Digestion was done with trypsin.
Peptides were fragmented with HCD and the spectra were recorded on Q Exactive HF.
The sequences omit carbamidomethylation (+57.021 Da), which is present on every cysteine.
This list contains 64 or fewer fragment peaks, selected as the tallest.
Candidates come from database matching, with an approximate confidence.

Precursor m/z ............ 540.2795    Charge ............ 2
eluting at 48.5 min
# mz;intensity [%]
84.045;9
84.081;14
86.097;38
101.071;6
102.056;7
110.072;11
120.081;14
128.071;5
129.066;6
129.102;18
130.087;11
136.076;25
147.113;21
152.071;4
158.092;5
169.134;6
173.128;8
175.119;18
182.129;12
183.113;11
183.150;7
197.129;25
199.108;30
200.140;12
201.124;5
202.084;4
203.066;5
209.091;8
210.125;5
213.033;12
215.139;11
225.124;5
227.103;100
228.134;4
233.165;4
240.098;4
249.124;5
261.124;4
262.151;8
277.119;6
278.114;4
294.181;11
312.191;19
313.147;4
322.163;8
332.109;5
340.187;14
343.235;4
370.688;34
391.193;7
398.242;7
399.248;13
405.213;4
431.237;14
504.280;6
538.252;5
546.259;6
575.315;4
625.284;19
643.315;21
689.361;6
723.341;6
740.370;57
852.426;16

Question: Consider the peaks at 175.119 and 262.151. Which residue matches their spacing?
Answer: Observed difference: 87.032. Matching residue: serine (S). Residue mass: 87.032.

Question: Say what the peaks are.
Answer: 175.119 y1; 262.151 y2; 504.280 y4; 575.315 y5; 852.426 y7; 228.134 b2; 689.361 b6; 158.092 y1-NH3; 210.125 b2-H2O; 101.071 a1; 200.140 a2; 84.045 immonium E-H2O; 86.097 immonium L/I; 102.056 immonium E; 136.076 immonium Y

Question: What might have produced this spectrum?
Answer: QVYNALESR, 99%

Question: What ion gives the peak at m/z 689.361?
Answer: It is b6 at m/z 689.361: the first 6 residues (QVYNAL), charge 1+.